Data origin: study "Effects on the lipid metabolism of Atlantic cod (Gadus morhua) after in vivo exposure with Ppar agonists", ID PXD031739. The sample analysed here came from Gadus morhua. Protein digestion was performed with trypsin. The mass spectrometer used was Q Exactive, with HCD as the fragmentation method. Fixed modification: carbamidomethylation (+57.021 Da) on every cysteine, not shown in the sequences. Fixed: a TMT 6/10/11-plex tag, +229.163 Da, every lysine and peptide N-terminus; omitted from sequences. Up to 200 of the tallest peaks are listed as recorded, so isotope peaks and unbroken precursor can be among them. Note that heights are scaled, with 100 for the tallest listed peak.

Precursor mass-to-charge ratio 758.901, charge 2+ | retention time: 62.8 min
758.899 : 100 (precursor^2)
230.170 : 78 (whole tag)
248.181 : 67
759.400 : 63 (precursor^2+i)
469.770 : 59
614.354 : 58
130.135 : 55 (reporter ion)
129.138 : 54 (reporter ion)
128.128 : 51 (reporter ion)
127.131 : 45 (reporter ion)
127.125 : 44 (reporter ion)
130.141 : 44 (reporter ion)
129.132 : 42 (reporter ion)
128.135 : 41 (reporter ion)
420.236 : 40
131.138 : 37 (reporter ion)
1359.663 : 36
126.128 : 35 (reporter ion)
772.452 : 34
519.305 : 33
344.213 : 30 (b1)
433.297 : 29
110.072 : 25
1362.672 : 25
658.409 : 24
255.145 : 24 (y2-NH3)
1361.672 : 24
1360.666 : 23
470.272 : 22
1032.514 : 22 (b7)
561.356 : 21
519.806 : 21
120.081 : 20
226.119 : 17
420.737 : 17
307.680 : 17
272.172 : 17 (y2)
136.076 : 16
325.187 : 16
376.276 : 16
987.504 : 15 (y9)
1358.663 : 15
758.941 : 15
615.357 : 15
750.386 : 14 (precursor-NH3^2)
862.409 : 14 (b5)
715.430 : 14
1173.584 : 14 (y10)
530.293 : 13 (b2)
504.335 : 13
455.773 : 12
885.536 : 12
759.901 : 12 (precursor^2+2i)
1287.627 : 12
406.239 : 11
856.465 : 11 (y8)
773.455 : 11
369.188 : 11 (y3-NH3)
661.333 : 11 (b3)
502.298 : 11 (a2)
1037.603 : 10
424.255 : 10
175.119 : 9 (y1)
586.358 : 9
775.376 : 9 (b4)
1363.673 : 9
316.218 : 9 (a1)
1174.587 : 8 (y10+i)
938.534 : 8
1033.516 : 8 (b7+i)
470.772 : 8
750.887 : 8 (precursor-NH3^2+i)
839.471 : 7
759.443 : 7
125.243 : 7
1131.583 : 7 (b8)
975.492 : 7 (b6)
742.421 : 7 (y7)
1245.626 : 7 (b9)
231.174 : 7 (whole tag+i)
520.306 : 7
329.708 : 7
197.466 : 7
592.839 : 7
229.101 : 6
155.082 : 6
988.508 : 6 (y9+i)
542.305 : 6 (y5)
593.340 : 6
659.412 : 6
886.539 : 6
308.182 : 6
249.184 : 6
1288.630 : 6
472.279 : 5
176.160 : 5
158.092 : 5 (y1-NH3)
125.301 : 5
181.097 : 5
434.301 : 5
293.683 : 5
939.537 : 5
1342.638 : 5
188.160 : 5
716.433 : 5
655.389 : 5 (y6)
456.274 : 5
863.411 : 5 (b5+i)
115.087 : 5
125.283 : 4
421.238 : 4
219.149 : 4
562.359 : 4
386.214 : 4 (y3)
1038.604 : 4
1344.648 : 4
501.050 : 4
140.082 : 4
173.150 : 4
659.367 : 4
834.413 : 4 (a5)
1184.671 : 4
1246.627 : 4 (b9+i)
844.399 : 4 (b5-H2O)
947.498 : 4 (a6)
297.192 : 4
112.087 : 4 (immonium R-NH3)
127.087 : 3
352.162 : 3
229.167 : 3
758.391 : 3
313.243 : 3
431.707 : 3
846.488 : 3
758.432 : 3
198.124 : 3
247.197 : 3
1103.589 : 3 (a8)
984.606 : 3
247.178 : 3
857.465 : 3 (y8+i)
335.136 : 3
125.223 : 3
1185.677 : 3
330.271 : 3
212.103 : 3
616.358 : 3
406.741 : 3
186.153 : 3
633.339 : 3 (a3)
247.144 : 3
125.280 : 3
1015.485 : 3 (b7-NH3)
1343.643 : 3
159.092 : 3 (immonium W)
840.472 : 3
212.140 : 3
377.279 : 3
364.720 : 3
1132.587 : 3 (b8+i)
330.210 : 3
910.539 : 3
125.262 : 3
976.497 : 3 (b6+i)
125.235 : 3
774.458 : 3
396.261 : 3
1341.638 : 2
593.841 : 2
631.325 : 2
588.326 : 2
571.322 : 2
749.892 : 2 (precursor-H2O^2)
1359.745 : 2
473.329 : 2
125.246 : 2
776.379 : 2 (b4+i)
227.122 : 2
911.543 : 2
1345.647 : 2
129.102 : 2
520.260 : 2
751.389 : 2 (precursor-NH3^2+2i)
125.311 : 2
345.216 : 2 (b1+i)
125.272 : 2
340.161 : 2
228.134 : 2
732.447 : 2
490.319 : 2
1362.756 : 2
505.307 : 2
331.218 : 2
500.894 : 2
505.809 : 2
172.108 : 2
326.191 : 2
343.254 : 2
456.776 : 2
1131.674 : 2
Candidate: NWMNSLGVNPR (very high)
Modifications: only the fixed ones
Chemical formula: C63[13C]4H106N19[15N]O18S
Monoisotopic mass: 1515.7819 Da
Share of listed intensity explained: 47%
Neutral mass: 1515.787 Da